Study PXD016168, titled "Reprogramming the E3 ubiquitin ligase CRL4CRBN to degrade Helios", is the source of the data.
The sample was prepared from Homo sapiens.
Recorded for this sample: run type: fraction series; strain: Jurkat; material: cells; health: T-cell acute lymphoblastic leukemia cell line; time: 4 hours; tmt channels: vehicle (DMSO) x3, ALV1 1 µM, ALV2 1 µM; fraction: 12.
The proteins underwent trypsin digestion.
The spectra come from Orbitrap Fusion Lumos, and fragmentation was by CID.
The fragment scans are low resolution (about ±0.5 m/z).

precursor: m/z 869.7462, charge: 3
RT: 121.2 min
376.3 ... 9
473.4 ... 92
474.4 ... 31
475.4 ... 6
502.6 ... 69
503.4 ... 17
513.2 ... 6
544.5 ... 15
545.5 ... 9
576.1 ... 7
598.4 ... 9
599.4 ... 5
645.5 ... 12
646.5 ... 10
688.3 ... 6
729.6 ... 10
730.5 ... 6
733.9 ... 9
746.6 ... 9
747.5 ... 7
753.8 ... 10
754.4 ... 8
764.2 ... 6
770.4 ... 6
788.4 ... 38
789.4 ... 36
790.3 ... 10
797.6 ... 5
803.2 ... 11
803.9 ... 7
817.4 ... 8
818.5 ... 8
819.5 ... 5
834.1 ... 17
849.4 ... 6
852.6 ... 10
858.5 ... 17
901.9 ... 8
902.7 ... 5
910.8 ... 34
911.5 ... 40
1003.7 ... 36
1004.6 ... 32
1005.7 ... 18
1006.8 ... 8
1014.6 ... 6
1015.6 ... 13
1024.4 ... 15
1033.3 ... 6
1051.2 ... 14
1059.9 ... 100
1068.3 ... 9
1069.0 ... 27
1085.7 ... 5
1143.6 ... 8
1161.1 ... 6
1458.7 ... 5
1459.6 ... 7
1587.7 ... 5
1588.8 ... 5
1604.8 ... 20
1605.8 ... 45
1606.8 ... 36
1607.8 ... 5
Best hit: EPFDLGEPEQSNGGFPC(cam)TTAPK(tmt)
Chance of being right: 99%
Modified residues: carbamidomethylation on C17 and a TMT 6/10/11-plex tag on K22
Monoisotopic mass: 2606.2162 Da
Explained intensity: 51%
Bond coverage: 11 of 21
Protein's organism: Homo sapiens
Order not fixed by the main ion series: E1-D4, L5-E7, P8-E9, S11-G14, P16-C17
Peak assignments:
376.3 ... 9 (y1)
473.4 ... 92 (y2)
474.4 ... 31 (y2 M+1)
475.4 ... 6 (?)
502.6 ... 69 (y7++)
503.4 ... 17 (?)
513.2 ... 6 (?)
544.5 ... 15 (y3)
545.5 ... 9 (?)
576.1 ... 7 (y8++)
598.4 ... 9 (?)
599.4 ... 5 (?)
645.5 ... 12 (y4)
646.5 ... 10 (?)
688.3 ... 6 (?)
729.6 ... 10 (b14++)
730.5 ... 6 (?)
733.9 ... 9 (y12++)
746.6 ... 9 (y5)
747.5 ... 7 (?)
753.8 ... 10 (?)
754.4 ... 8 (?)
764.2 ... 6 (?)
770.4 ... 6 (b7-H2O)
788.4 ... 38 (b7)
789.4 ... 36 (?)
790.3 ... 10 (?)
797.6 ... 5 (y13++)
803.2 ... 11 (b15++)
803.9 ... 7 (?)
817.4 ... 8 (?)
818.5 ... 8 (?)
819.5 ... 5 (?)
834.1 ... 17 (?)
849.4 ... 6 (?)
852.6 ... 10 (?)
858.5 ... 17 (?)
901.9 ... 8 (?)
902.7 ... 5 (?)
910.8 ... 34 (y15++)
911.5 ... 40 (?)
1003.7 ... 36 (y7)
1004.6 ... 32 (?)
1005.7 ... 18 (?)
1006.8 ... 8 (?)
1014.6 ... 6 (b9)
1015.6 ... 13 (?)
1024.4 ... 15 (?)
1033.3 ... 6 (?)
1051.2 ... 14 (y18-H2O++)
1059.9 ... 100 (y18++)
1068.3 ... 9 (b20++)
1069.0 ... 27 (?)
1085.7 ... 5 (?)
1143.6 ... 8 (?)
1161.1 ... 6 (?)
1458.7 ... 5 (?)
1459.6 ... 7 (?)
1587.7 ... 5 (b15-NH3)
1588.8 ... 5 (b15-NH3 M+1)
1604.8 ... 20 (b15)
1605.8 ... 45 (?)
1606.8 ... 36 (?)
1607.8 ... 5 (?)